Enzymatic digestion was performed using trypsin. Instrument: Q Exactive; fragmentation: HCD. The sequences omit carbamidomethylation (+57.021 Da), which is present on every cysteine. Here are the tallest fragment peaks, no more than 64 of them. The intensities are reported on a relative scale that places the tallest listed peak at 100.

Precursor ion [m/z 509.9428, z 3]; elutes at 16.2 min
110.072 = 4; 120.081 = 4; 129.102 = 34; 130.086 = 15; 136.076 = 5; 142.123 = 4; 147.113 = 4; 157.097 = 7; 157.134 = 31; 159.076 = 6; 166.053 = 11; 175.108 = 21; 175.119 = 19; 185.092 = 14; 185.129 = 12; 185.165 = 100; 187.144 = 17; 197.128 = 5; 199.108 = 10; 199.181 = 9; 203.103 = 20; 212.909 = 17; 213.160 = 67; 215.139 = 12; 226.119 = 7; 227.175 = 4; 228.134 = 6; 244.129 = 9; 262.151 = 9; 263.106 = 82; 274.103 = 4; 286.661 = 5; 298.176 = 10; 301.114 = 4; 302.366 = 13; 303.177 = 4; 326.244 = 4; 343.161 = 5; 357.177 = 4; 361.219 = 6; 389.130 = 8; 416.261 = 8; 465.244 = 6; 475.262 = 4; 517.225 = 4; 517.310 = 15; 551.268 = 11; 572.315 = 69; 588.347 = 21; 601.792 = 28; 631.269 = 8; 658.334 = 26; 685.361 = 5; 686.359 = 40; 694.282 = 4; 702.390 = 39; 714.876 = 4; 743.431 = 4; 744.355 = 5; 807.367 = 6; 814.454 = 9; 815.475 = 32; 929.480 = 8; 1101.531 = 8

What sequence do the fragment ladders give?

The neutral mass calculated from the precursor m/z 509.9428 and charge 3+ is 1526.807 Da.

Starting from water plus a proton (19.018), the y series reads from the C-terminus:
y1 175.119: +156.101 = R
y2 262.151: +87.032 = S
y3 361.219: +99.068 = V
y4 475.262: +114.043 = N
y5 572.315: +97.053 = P
y6 686.359: +114.044 = N
y7 814.454: +128.095 = K
y8 929.480: +115.026 = D
y10 1101.531: +172.051 = maybe D + G; order not shown
Going from the last y ion to the whole peptide (MH+): 426.28 = residues left unassigned

The b ions, taken from the N-terminus, build up from a proton (1.007):
b2 213.160: +212.153 = maybe L/I + V; order not shown
b3 326.244: +113.084 = L/I

From b 326.244, y 1101.531 and the neutral mass: 101.05 = T

These steps get as far as {212.153}LT{172.051}DKNPNVSR, leaving the gaps open. L = Leu or Ile.

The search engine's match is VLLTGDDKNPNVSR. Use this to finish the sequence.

Gap 212.153 -> VL (212.152)
Gap 172.051 -> GD (172.048)
The whole peptide comes to 1526.805 Da, against 1526.807 measured.

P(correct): 0.99
Peaks accounted for:
a2+: 185.17
y5+: 572.32
b2+: 213.16
y6+: 686.36
y11++: 601.79
y12++: 658.33
y1+: 175.12
int. LT-CO: 187.14
int. LT: 215.14
y10++: 551.27
int. DK: 244.13
int. LL-CO: 199.18
y7+: 814.45
y2+: 262.15
y10+: 1101.53
int. TGDD: 389.13
y8+: 929.48
y3+: 361.22
y8++: 465.24
int. TG: 159.08
y5++: 286.66
int. LT-H2O: 197.13
b3+: 326.24
y13++: 714.88
y4+: 475.26
int. TGD: 274.10
int. LL: 227.18